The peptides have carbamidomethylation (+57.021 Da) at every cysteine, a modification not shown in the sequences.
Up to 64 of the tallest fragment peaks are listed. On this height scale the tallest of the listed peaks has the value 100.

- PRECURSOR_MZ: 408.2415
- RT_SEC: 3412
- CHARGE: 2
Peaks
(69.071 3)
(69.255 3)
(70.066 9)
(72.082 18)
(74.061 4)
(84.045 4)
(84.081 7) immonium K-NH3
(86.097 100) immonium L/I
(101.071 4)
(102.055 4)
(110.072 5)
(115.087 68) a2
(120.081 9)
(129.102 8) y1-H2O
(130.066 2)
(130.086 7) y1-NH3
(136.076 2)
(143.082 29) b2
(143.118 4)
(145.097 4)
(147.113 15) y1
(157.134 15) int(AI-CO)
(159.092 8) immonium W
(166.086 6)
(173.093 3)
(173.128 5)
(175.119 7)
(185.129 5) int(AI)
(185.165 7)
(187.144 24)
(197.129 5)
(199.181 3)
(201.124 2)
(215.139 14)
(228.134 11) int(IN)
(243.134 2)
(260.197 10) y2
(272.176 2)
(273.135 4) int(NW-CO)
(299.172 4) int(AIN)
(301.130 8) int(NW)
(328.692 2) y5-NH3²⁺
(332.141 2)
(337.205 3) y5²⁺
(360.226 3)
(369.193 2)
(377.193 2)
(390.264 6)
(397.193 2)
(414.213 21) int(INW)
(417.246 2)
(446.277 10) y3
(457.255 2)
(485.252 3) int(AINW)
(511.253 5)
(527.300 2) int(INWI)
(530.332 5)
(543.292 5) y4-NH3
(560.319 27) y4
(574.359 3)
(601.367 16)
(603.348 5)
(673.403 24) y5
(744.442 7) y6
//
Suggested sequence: AAINWIK - high, 99%
Elemental formula: C39H62N10O9; Monoisotopic mass: 814.4701 Da; Precursor error: -2.1 ppm; Measured neutral mass: 814.468 Da

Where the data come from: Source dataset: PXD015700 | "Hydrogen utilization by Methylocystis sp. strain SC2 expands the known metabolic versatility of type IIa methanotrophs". Organism(s): Methylocystis hydrogenophila. Sample details: strain: SC2; material: cells. Enzyme used for proteolysis: trypsin. Spectra were acquired on Q Exactive.